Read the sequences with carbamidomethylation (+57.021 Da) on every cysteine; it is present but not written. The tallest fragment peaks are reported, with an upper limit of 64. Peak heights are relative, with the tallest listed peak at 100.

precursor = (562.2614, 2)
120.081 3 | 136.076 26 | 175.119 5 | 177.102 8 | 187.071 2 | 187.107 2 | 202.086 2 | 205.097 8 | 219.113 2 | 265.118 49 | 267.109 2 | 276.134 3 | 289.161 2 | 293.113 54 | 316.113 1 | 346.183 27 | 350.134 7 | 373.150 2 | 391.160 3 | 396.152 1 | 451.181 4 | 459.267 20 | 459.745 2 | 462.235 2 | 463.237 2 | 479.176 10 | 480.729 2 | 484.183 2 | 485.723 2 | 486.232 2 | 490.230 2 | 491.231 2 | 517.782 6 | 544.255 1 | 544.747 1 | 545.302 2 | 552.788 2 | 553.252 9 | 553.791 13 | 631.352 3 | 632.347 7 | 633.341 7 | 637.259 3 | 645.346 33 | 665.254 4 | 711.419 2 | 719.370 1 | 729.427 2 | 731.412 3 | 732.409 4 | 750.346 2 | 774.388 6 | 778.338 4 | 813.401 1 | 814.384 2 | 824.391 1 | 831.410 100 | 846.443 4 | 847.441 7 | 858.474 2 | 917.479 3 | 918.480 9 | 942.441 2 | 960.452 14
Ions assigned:
mz,ion
175.12,y1 +R
289.16,y2 +N
346.18,y3 +G
459.27,y4 +L
645.35,y5 +W
774.39,y6 +E
831.41,y7 +G
960.45,y8 +E
480.73,y8 2+
293.11,b2 +YE
350.13,b3 +G
479.18,b4 +E
665.25,b5 +W
778.34,b6 +L
813.40,y7-H2O
814.38,y7-NH3
942.44,y8-H2O
265.12,a2
451.18,a4
637.26,a5
750.35,a6
553.25,precursor-H2O 2+
187.07,int. EG
316.11,int. EGE
373.15,int. GEW
486.23,int. GEWL
136.08,imm Y
Candidate sequences:
1) YEGEWLGNR, 0.99
Modifications: none
Elemental formula: C50H70N14O16
Theoretical neutral mass: 1122.5094 Da
Backbone bonds with an ion: 8 of 8
Measured neutral mass: 1122.508 Da
Residues the ladder does not order: none
Another precursor seems to contribute: GFADVSQQIR [z=2] - b2 205.10, b3 276.13, b4 391.16, b5 490.23, y5 631.35

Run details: The sample: run type: standard. Fragmentation type: HCD. Source: synthetic peptides.